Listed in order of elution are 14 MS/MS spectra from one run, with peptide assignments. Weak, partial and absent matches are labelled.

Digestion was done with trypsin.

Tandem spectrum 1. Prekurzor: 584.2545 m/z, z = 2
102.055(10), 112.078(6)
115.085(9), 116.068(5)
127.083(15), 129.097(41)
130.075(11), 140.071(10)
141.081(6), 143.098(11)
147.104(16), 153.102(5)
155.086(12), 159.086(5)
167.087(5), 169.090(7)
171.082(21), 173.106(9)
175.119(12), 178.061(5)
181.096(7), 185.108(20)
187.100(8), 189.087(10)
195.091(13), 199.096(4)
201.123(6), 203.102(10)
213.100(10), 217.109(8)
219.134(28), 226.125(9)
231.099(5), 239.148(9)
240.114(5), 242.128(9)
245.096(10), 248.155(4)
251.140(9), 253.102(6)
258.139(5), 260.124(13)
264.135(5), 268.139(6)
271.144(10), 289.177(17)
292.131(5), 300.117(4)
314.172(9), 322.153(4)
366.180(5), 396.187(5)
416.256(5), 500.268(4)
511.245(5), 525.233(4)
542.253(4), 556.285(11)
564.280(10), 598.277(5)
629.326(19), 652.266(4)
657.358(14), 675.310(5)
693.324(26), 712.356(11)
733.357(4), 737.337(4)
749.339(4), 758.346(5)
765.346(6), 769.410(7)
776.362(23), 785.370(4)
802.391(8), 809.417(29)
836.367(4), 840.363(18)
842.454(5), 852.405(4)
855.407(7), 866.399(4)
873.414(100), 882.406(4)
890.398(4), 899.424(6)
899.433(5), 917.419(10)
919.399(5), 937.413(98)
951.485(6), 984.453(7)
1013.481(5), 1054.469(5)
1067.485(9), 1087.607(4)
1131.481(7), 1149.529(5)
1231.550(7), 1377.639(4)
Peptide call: ETPM(ox)EEIM(ox)R [high, 99%]
Theoretical neutral mass: 1166.4948 Da
Peak annotations:
- 102.055: a1
- 175.119: y1
- 203.102: a2
- 231.099: b2
- 322.153: y2
- 564.280: y4
- 629.326: y5-CH4SO
- 675.310: y5-H2O
- 693.324: y5
- 776.362: y6-CH4SO
- 840.363: y6
- 873.414: y7-CH4SO
- 919.399: y7-H2O
- 937.413: y7

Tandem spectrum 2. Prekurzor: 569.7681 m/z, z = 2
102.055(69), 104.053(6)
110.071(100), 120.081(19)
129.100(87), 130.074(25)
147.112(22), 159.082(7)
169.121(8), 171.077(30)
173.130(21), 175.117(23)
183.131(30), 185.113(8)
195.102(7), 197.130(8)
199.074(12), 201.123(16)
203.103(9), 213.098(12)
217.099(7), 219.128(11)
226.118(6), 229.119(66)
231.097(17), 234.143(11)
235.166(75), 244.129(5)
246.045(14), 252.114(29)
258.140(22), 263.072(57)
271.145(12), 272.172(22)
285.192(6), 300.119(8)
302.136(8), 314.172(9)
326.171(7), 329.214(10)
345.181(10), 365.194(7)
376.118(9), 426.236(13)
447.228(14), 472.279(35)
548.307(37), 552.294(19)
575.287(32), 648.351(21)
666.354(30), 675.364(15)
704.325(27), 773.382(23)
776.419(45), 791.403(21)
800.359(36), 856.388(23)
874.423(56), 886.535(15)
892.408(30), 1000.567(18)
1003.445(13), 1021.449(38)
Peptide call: no peptide assigned

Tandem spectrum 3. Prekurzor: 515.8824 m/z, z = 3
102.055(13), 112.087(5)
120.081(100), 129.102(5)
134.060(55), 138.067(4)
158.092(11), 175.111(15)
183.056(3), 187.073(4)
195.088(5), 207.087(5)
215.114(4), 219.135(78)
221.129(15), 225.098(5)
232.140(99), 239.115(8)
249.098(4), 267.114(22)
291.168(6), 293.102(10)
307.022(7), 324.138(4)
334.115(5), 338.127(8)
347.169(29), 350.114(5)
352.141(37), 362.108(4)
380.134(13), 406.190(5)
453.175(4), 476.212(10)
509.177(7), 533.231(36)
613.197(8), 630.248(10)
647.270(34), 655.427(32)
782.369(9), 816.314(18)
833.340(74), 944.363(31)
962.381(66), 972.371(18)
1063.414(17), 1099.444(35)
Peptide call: no confident match

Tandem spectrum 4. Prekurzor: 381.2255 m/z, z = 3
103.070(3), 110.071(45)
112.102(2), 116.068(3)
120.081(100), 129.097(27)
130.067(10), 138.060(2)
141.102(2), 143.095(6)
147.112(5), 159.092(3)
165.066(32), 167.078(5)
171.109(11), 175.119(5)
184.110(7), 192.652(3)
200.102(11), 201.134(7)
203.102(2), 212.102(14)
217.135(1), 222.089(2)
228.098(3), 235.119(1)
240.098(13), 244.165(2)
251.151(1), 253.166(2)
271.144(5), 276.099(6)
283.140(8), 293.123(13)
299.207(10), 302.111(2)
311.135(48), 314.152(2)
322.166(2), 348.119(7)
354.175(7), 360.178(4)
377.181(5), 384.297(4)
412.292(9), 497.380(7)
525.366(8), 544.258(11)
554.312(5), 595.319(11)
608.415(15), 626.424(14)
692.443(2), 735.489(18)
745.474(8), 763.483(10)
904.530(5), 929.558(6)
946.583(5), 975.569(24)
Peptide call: no peptide assigned

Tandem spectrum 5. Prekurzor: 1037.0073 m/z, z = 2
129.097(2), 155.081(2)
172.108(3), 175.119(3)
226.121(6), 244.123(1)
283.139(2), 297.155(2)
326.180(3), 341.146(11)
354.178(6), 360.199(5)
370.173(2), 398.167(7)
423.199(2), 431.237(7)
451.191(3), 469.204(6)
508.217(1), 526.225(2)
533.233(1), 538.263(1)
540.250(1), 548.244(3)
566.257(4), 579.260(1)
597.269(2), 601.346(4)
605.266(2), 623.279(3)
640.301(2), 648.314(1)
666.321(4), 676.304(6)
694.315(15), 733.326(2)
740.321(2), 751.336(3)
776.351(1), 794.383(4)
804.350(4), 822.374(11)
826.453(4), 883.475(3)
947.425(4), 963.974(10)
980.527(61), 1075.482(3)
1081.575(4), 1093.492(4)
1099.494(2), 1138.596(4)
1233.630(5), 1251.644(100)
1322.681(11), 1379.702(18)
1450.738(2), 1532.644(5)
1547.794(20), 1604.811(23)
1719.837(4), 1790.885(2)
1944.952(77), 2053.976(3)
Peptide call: GSPGADGPAGAPGTPGPQGIAGQR [fairly high, 90%]
Theoretical neutral mass: 2072.0035 Da
Peak annotations:
- 175.119: y1
- 360.199: y3
- 370.173: b5
- 431.237: y4
- 601.346: y6
- 826.453: y8
- 883.475: y9
- 980.527: y10
- 1075.482: b14-H2O
- 1081.575: y11
- 1093.492: b14
- 1138.596: y12

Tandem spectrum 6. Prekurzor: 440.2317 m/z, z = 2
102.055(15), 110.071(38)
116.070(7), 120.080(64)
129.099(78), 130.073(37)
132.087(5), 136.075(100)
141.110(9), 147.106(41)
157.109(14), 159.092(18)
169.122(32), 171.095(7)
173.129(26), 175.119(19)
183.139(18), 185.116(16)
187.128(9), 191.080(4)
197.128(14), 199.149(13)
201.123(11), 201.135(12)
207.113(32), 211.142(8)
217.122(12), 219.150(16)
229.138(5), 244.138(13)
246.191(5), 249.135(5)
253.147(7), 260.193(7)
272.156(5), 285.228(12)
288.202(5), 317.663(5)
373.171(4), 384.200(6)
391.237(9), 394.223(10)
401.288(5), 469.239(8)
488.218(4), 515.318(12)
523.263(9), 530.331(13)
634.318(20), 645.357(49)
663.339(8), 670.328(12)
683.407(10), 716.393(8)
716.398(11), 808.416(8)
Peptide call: AYDELLR [fairly high, 95%]
Theoretical neutral mass: 878.4498 Da
Peak annotations:
- 102.055: immonium E
- 136.075: immonium Y
- 157.109: y1-H2O
- 175.119: y1
- 207.113: a2
- 288.202: y2
- 401.288: y3
- 530.331: y4
- 645.357: y5
- 808.416: y6

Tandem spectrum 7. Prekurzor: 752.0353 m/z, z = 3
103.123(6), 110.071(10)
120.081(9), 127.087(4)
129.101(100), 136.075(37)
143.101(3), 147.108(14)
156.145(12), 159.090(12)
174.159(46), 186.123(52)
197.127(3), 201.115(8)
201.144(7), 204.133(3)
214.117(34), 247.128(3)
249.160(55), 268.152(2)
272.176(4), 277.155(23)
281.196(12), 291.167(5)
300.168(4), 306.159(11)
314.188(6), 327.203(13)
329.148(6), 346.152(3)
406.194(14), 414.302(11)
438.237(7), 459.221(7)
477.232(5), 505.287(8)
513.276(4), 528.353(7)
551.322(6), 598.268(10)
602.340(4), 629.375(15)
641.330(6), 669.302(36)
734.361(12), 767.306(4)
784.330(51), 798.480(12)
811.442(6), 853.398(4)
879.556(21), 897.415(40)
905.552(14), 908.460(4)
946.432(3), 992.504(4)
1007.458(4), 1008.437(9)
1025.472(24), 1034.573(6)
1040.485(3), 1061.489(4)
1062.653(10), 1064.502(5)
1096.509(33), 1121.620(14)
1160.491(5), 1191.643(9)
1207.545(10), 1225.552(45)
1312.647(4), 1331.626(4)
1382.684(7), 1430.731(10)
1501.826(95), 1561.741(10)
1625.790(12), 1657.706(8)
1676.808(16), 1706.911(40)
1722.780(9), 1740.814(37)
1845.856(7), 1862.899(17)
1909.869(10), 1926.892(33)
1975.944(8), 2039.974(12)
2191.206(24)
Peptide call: unidentified

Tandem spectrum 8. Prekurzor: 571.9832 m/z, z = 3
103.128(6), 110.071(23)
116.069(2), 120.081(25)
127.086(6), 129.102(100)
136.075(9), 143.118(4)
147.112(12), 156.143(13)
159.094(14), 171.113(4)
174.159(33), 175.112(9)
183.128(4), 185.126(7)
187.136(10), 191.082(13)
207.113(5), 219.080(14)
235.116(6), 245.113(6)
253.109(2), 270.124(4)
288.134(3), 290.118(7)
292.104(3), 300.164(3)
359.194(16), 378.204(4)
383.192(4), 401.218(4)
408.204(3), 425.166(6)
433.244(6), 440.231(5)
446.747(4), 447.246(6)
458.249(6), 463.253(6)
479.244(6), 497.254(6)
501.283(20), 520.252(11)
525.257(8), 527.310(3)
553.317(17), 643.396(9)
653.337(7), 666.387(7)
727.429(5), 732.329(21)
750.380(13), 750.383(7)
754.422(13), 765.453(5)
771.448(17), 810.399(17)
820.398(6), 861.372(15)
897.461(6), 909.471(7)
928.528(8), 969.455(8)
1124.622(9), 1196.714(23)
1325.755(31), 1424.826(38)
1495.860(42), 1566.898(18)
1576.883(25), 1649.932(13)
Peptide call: M(ox)AAVEAQLLPETLRR [low, 55%]; or other [low, 45%]
Peak annotations:
- 219.080: b2
- 290.118: b3
- 754.422: y6-NH3
- 771.448: y6
- 1196.714: y10
- 1325.755: y11
- 1424.826: y12
- 1495.860: y13
- 1566.898: y14

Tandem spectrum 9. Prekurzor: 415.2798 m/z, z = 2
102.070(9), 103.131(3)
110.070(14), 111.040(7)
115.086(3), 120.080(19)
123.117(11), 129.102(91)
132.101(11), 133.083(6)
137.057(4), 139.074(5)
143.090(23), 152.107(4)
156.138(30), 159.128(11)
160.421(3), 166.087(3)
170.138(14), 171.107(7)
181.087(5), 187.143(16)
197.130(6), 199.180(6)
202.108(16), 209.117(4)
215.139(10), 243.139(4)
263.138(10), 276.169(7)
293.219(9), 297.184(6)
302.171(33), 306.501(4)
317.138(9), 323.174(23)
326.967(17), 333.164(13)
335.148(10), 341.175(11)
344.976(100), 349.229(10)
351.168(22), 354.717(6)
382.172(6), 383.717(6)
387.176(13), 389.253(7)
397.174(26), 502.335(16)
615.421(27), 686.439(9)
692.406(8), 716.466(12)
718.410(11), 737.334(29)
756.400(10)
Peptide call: LTILLTR [low, 45%]; or LTLILTR [low, 45%]
Peak annotations for the leading candidate:
- 187.143: a2
- 197.130: b2-H2O
- 215.139: b2
- 276.169: y2
- 389.253: y3
- 502.335: y4
- 615.421: y5
- 716.466: y6

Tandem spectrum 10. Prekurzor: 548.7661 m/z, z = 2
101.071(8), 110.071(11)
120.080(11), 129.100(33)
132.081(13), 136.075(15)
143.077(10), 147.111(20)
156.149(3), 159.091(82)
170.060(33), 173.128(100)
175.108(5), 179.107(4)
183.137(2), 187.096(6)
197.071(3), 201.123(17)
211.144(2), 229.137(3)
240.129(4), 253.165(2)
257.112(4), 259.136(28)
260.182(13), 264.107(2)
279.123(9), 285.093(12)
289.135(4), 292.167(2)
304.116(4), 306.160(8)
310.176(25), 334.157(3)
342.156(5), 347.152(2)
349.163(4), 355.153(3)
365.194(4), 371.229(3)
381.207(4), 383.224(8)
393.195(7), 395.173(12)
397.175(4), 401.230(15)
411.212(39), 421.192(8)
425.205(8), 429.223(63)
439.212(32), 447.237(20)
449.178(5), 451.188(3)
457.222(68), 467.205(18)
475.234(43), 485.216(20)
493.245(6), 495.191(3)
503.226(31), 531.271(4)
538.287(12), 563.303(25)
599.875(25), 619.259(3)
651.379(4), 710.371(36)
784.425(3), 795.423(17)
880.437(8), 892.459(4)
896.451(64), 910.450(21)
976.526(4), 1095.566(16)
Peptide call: WDGSILDYK [fairly high, 90%]
Theoretical neutral mass: 1095.5237 Da
Peak annotations:
- 136.075: immonium Y
- 147.111: y1
- 159.091: immonium W
- 292.167: y2-H2O
- 310.176: y2
- 425.205: y3
- 538.287: y4
- 651.379: y5
- 795.423: y7
- 910.450: y8

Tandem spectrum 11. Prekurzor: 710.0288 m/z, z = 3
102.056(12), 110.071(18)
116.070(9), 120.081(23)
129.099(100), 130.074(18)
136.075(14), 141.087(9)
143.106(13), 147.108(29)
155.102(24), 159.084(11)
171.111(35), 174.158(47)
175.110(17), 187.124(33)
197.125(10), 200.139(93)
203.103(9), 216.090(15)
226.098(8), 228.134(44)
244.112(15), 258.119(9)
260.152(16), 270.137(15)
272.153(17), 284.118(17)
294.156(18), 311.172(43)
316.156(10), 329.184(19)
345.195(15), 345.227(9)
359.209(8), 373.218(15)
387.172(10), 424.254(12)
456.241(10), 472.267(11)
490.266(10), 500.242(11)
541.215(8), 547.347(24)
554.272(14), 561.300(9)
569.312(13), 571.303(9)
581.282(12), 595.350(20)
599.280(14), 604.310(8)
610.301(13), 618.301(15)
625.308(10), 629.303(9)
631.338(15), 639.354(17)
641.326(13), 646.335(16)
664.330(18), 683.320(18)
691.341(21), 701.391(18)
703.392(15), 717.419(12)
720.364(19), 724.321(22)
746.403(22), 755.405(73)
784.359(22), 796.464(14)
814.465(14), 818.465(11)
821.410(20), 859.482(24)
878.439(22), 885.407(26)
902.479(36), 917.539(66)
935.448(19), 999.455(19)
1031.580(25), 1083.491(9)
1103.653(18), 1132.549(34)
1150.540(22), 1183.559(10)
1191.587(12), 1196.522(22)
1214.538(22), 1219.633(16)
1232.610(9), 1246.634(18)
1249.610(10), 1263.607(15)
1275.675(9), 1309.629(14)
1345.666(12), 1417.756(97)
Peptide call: not identified

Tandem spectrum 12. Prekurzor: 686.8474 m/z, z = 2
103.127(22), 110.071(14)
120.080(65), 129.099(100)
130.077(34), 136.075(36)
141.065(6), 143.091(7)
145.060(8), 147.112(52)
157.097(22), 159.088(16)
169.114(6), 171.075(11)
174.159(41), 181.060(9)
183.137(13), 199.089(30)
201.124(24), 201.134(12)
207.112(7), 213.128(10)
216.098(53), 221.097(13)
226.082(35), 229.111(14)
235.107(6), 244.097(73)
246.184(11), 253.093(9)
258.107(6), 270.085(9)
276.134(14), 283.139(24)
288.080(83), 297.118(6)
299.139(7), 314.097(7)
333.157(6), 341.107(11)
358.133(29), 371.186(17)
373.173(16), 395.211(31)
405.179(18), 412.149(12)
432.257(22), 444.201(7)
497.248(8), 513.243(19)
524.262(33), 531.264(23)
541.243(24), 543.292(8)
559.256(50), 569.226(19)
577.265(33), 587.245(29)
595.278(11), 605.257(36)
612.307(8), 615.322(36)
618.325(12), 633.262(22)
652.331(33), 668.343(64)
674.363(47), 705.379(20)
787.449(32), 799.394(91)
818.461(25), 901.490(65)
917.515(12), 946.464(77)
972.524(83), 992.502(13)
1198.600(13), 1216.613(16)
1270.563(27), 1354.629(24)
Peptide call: GDDLANINQWVK [high, 99%]
Theoretical neutral mass: 1371.6783 Da
Peak annotations:
- 145.060: a2
- 147.112: y1
- 246.184: y2
- 288.080: b3
- 432.257: y3
- 543.292: y4-NH3
- 569.226: b6-NH3
- 674.363: y5
- 787.449: y6
- 901.490: y7
- 972.524: y8
Another precursor seems to contribute: NENAFFQEFTK, 2+, precursor 687.82. Ions: b3 358.133, y5 652.331, y6 799.394, y7 946.464

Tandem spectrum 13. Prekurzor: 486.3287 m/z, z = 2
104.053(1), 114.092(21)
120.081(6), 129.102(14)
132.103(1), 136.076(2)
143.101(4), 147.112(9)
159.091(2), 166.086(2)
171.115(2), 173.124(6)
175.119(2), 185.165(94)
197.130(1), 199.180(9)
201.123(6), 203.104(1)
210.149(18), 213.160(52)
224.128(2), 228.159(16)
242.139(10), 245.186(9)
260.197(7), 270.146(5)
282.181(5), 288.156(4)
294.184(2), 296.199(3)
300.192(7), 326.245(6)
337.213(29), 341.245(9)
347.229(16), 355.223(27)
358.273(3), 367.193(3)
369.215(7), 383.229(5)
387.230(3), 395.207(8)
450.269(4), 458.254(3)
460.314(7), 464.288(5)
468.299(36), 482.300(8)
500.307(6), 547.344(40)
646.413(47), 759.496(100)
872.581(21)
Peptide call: VLLVSLSIK [high, 99%]
Theoretical neutral mass: 970.6427 Da
Peak annotations:
- 129.102: y1-H2O
- 147.112: y1
- 185.165: a2
- 201.123: internal SL
- 213.160: b2
- 260.197: y2
- 270.146: internal SLS-H2O
- 282.181: internal LVS-H2O
- 288.156: internal SLS
- 300.192: internal LVS
- 326.245: b3
- 347.229: y3
- 460.314: y4
- 547.344: y5
- 646.413: y6
- 759.496: y7
- 872.581: y8

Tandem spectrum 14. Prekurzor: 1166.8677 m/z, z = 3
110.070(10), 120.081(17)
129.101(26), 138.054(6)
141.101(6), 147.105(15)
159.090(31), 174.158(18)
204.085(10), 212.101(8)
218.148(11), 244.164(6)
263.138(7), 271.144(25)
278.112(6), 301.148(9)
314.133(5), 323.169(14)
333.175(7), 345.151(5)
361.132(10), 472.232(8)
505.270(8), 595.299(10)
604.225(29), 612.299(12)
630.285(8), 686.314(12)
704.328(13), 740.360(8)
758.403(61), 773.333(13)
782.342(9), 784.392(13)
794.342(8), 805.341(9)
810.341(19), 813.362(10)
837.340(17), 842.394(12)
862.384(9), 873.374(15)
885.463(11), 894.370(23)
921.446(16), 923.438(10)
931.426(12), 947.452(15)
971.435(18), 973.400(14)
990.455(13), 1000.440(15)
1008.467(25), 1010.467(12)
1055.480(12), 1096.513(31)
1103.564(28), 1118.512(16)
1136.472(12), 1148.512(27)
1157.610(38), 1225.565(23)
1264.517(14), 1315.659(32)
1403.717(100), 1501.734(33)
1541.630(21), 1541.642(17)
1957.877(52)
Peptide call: unknown